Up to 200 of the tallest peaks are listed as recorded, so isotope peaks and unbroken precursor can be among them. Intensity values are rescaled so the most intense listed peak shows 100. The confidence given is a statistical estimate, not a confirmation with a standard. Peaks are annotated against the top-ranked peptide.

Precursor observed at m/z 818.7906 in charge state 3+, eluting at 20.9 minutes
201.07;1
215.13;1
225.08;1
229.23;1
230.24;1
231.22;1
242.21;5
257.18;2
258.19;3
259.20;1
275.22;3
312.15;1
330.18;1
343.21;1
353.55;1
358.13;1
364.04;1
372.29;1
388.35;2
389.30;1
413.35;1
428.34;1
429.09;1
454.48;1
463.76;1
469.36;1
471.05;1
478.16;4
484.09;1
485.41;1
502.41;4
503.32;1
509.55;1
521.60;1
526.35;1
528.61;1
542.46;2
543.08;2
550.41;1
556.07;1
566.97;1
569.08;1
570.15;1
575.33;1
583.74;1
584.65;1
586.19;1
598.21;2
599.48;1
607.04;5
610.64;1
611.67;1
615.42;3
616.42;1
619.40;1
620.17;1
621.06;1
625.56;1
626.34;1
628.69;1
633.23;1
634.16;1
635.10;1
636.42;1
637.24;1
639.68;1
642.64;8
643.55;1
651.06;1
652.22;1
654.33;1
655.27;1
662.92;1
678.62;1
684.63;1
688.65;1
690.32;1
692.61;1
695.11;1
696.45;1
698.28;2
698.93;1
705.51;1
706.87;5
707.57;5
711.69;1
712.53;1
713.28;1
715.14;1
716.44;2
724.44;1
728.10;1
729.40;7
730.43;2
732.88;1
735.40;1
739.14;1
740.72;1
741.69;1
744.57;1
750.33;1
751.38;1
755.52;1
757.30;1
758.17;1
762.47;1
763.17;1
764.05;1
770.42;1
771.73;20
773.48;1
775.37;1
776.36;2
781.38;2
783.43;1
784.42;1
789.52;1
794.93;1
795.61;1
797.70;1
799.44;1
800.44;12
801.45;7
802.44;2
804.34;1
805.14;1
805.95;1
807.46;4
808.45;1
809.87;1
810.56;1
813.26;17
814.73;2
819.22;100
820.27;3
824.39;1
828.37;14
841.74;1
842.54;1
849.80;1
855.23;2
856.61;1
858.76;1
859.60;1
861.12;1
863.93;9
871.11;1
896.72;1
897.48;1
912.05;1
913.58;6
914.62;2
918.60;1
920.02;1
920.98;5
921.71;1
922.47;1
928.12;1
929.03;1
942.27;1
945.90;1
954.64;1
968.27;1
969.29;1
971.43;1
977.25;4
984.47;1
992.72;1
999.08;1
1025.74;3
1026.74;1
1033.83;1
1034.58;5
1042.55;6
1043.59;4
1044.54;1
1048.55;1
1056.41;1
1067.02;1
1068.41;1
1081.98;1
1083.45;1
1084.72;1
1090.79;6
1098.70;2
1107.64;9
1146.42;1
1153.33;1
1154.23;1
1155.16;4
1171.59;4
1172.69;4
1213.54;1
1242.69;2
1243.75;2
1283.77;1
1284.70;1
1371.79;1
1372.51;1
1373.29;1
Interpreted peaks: {"1042.55": "y11", "1171.59": "y12", "814.73": "y16++", "258.19": "b3", "542.46": "b5", "1283.77": "b12", "642.64": "b12++", "706.87": "b13++", "1025.74": "y11-NH3", "1026.74": "y11-NH3 iso1", "1043.59": "y11 iso1", "1172.69": "y12 iso1", "1284.70": "b12 iso1"}
Match: SGLK[+43.0058]ILTANNLDEAAAKAVSSLPK [25%]
Observed mass: 2453.350 Da

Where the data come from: Sample origin: Caenorhabditis elegans. Conditions of this sample: strain: N2; genotype: wild type; material: whole worms; time: young adult; extract: amyloid enrichment (water-recovered, NaCl-precipitated insoluble fraction). Proteins were proteolysed with trypsin. Peptides were fragmented with HCD and the spectra were recorded on Orbitrap Fusion Lumos. Fragments were measured at unit resolution, so match them within 0.5 m/z.